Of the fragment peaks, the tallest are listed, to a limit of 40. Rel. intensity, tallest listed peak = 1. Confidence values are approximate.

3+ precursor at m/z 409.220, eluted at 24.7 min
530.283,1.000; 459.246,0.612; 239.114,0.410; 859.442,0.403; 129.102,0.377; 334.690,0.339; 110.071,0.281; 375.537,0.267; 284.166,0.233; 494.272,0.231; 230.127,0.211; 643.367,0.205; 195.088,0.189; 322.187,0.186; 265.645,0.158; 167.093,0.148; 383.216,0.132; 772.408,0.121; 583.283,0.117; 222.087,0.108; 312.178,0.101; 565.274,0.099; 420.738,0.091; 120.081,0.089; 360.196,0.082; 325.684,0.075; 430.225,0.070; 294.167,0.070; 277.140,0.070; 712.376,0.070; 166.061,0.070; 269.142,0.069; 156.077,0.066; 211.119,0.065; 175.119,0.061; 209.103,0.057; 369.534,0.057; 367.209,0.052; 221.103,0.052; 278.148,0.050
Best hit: THKSEIAHRF 99%
Modified residues: none
Formula: C54H84N18O15
Monoisotopic mass: 1224.6364 Da
Matched intensity: 67%
Bonds covered: 8 of 9
Source protein: Albumin (ALB, P02769)
Protein positions: 26-35
Observed mass: 1224.638 Da
Order not shown by the fragments: R9-F10
Annotation: 322.19 is y2, 459.25 is y3, 230.13 is y3²⁺, 530.28 is y4, 265.65 is y4²⁺, 643.37 is y5, 772.41 is y6, 859.44 is y7, 430.23 is y7²⁺, 494.27 is y8²⁺, 375.54 is y9³⁺, 239.11 is b2, 367.21 is b3, 583.28 is b5, 221.10 is b2-H2O, 565.27 is b5-H2O, 211.12 is a2, 209.10 is internal AH, 294.17 is internal HR, 110.07 is imm H, 120.08 is imm F

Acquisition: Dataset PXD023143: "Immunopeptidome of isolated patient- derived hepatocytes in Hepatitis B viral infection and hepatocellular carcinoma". The sample under study is from Homo sapiens. Prep note: protease digestion skipped. The fragmentation method was HCD, and the measurements were made on Orbitrap Fusion Lumos.